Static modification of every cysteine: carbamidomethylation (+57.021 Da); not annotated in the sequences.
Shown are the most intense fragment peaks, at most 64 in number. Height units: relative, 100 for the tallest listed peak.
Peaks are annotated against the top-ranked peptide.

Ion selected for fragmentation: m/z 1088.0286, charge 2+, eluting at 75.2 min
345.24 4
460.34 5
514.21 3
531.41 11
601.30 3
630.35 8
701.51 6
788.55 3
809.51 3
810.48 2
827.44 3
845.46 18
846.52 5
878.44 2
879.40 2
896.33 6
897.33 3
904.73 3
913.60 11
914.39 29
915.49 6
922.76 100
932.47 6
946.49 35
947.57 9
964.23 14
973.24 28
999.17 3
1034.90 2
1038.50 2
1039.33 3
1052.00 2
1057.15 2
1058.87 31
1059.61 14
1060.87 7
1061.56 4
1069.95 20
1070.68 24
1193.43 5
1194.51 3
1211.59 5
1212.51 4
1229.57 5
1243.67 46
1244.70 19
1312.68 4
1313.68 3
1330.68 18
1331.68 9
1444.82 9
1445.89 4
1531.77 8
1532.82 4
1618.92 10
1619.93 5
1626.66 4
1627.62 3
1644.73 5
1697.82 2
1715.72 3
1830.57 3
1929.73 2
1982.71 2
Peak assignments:
y3+ 345.24
y4+ 460.34
y5-NH3+ 514.21
y5+ 531.41
y6+ 630.35
y7+ 701.51
y8+ 788.55
y9+ or b8+ 845.46
y19-H2O++ 913.60
b9-H2O+ 914.39
y19++ 922.76
b9+ 932.47
y10+ 946.49
y10+ 13C 947.57
y20-H2O++ 964.23
y20++ 973.24
y11+ 1059.61
b12-H2O+ 1211.59
b12+ 1229.57
y13+ 1243.67
y13+ 13C 1244.70
b13+ or y14+ 1330.68
y15+ 1444.82
y15+ 13C 1445.89
y16+ 1531.77
y16+ 13C 1532.82
y17+ 1618.92
y17+ 13C 1619.93
b17-H2O+ 1626.66
b17-H2O+ 13C 1627.62
b17+ 1644.73
b18-H2O+ 1697.82
b18+ 1715.72
Candidate: ETTPQSSNSPSITGSAVADVAR (high)
Modified residues: none; Calculated mass: 2174.0451 Da; Error: -1.1 ppm; Explained intensity: 72%; Cleavages seen: 14 of 21; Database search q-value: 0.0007; From protein: Auxilin-like clathrin uncoating factor SWA2 (SWA2, Q06677); Position in protein: 23-44; Taxon: Saccharomyces cerevisiae; Order taken from the database: E1-T2, P4-Q5, N8-S9, P10-S11, T13-G14, V20-R22

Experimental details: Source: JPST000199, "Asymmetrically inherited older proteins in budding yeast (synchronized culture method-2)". The sample analysed here came from Saccharomyces cerevisiae. Sample details: run type: fraction series; material: daughter cells; time: one synchronized cell cycle from virgin G1 cells; fraction: 3. The protease here was trypsin. Acquisition instrument: LTQ Orbitrap. The fragment scans are low resolution (about ±0.5 m/z).